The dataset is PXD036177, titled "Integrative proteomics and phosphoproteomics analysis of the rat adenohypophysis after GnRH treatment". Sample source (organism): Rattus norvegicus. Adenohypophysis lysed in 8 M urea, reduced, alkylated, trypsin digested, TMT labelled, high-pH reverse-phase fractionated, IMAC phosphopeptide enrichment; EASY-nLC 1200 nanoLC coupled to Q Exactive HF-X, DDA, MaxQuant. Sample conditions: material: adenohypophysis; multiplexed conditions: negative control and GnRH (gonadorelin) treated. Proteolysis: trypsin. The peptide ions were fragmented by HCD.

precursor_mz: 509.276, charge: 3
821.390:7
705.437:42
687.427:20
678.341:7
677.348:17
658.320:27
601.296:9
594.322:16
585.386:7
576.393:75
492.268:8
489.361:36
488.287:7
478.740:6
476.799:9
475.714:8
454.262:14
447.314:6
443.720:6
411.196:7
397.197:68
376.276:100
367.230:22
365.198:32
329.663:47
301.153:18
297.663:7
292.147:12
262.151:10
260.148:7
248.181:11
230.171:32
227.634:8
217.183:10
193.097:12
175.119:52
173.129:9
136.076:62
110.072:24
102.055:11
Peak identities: y_1 +K[+229.1629] = 376.276; y_2 +L = 489.361; y_3 +S = 576.393; y_4 +E = 705.437; b_1 +[+229.1629]-H = 367.230; b_2 +S = 454.262; b_2^2 = 227.634; b_3 +M[+15.9949] = 601.296; b_3^2 = 301.153; b_4 +G = 658.320; b_4^2 = 329.663; b_5 +Y = 821.390; b_5^2 = 411.196; b_6^2 +E = 475.714; y_4-H2O = 687.427; b_3-H2O^2 = 292.147; b_4-CH4SO = 594.322; imm E = 102.055; imm H = 110.072; imm Y = 136.076; tag ion = 230.171
Potential peptides:
1) [+229.1629]-HSM[+15.9949]GYESLK[+229.1629] (99%)
Mods: a TMT 6/10/11-plex tag on the N-terminus, oxidation on M3 and a TMT 6/10/11-plex tag on K9; Calculated monoisotopic mass: 1524.8012 Da; Bond coverage: 8 of 8; Protein: Neuroserpin (Serpini1, Q9JLD2); Organism: Rattus norvegicus; Measured neutral mass: 1524.806 Da; Order taken from the database: none